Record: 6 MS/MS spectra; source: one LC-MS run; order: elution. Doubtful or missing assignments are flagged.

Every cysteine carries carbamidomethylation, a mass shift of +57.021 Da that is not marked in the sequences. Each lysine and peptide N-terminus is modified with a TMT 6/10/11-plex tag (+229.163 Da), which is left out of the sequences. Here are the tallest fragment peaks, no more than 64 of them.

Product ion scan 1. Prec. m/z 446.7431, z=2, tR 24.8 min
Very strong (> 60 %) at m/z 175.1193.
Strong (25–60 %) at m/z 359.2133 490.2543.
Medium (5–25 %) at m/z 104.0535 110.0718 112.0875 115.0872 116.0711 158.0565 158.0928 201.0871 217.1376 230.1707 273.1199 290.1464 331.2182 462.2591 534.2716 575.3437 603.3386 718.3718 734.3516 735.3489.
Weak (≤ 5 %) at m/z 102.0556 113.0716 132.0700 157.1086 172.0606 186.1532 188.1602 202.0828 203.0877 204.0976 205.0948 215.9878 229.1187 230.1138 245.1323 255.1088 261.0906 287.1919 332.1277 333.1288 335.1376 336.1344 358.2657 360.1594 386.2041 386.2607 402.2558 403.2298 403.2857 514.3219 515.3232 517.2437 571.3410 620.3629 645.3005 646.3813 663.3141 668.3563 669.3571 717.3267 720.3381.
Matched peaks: no assignments
Leading candidate: unknown

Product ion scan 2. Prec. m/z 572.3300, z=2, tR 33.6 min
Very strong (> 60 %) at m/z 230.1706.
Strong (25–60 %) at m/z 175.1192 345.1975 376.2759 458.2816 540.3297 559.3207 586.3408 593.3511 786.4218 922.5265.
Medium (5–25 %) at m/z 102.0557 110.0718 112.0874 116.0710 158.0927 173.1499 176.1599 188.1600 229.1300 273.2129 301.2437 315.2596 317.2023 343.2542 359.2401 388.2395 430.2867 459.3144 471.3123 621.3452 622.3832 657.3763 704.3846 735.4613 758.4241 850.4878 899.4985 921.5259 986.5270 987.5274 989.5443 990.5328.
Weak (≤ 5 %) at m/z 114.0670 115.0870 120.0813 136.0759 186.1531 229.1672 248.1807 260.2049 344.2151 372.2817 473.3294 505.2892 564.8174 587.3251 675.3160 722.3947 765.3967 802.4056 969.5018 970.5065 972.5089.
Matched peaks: no assignments
Leading candidate: not identified

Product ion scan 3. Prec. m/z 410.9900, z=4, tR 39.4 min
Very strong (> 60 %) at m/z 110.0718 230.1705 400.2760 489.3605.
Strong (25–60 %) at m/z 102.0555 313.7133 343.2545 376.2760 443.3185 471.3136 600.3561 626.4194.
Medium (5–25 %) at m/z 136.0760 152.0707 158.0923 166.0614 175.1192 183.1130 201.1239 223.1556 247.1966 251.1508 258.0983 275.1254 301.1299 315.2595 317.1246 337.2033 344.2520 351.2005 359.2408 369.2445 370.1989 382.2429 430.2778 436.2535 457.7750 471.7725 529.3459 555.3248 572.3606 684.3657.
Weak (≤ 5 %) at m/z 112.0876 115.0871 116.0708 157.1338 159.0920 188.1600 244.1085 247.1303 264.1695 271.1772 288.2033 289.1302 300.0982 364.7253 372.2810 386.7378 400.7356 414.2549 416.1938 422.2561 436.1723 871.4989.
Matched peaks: no assignments
Leading candidate: not identified

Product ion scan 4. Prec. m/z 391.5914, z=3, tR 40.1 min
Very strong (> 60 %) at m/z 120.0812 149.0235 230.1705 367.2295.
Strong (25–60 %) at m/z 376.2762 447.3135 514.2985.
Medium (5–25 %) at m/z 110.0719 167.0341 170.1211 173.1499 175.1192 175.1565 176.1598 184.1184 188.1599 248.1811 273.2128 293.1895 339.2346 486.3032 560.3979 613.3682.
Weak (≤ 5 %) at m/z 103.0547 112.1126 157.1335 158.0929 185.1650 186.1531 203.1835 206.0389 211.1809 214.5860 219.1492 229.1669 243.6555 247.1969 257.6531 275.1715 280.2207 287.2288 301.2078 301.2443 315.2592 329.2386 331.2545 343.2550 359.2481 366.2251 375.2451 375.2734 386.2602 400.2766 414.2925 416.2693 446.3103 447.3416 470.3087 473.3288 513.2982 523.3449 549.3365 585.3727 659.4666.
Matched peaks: no assignments
Leading candidate: unidentified

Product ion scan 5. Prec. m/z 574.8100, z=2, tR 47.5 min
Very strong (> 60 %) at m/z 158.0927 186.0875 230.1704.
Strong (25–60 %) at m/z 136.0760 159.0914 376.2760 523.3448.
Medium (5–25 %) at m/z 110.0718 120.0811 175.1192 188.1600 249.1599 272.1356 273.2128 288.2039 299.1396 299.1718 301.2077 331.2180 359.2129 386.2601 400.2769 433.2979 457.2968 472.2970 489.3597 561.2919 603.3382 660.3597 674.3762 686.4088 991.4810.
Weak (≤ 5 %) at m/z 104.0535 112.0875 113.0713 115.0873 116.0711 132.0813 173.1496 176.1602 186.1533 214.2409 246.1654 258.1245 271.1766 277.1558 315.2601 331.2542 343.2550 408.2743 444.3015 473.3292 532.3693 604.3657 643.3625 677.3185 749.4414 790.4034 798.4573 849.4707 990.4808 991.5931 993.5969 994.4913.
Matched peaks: 175.1192 y1 | 677.3185 y5 | 790.4034 y6 | 359.2129 b1 | 472.2970 b2 | 603.3382 b3 | 674.3762 b4 | 158.0927 y1-NH3 | 272.1356 y2-NH3 | 331.2180 a1 | 444.3015 a2 | 104.0535 Imm-M | 112.0875 Imm-R-NH3 | 159.0914 Imm-W | 230.1704 tag ion
Leading candidate: ELMAWNR
How sure: 0.45

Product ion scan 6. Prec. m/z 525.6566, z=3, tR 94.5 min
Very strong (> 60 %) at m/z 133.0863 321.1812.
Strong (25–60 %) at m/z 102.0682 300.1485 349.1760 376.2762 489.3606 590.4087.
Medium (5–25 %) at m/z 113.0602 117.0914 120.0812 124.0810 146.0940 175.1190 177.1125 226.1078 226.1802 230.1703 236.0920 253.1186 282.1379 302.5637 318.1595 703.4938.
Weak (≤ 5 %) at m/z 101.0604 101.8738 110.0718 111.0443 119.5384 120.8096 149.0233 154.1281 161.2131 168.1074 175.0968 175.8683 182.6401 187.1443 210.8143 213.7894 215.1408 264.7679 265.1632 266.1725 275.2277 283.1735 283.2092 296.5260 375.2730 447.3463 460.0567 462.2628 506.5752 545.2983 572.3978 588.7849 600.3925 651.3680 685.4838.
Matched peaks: no assignments
Leading candidate: none found

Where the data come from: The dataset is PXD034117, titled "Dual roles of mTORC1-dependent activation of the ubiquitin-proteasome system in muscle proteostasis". Organism of origin: Mus musculus. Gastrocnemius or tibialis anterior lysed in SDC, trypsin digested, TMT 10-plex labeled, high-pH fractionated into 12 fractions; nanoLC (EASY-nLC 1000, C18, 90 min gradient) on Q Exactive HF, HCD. Recorded for this sample: material: skeletal muscle. The protein sample was treated with trypsin for digestion. Mass spectrometer: Q Exactive HF.